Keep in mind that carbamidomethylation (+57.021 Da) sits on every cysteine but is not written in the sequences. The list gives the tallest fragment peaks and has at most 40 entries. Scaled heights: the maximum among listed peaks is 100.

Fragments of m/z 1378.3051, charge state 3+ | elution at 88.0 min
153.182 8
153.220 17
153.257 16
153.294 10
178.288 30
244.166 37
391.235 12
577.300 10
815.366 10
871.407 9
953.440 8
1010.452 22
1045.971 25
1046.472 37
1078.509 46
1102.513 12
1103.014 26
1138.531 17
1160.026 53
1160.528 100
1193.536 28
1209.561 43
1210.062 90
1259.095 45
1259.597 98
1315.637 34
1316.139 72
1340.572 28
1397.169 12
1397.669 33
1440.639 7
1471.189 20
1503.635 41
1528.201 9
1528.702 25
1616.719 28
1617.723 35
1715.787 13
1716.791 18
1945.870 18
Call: TYLNGDHVTHPDFMLYDALDVVLYM(ox)DPMCLDAFPK
Confidence: 90%
Chemical formula: C187H274N42O56S4 | Precursor mass error: +4.1 ppm | Bond coverage: 15 of 34 | Source protein: Glutathione S-transferase class-mu 26 kDa isozyme (P08515) | Protein positions: 141-175 | Protein's organism: Schistosoma japonicum | Observed mass: 4131.893 Da | Residues the ladder does not order: T1-H10, P11-L15, Y16-D17, P27-L30, D31-A32, P34-K35
Annotated peaks:
y2: 244.166
y3: 391.235
y5: 577.300
b15^2+: 871.407
b17^2+: 1010.452
b18^2+: 1045.971
b18^2+ M+1: 1046.472
y9: 1078.509
b19^2+: 1102.513
b19^2+ M+1: 1103.014
b10: 1138.531
b20^2+: 1160.026
b20^2+ M+1: 1160.528
y10: 1193.536
b21^2+: 1209.561
b21^2+ M+1: 1210.062
b22^2+: 1259.095
b22^2+ M+1: 1259.597
b23^2+: 1315.637
b23^2+ M+1: 1316.139
y11: 1340.572
b24^2+: 1397.169
b24^2+ M+1: 1397.669
y12: 1503.635
b26^2+: 1528.201
b26^2+ M+1: 1528.702
y13: 1616.719
y13 M+1: 1617.723
y14: 1715.787
y14 M+1: 1716.791

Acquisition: Sample organism: Escherichia coli. Experimental condition: fraction: peptide SEC fraction 5. Protein digestion was performed with trypsin. Data were collected with HCD fragmentation on Orbitrap Fusion Lumos.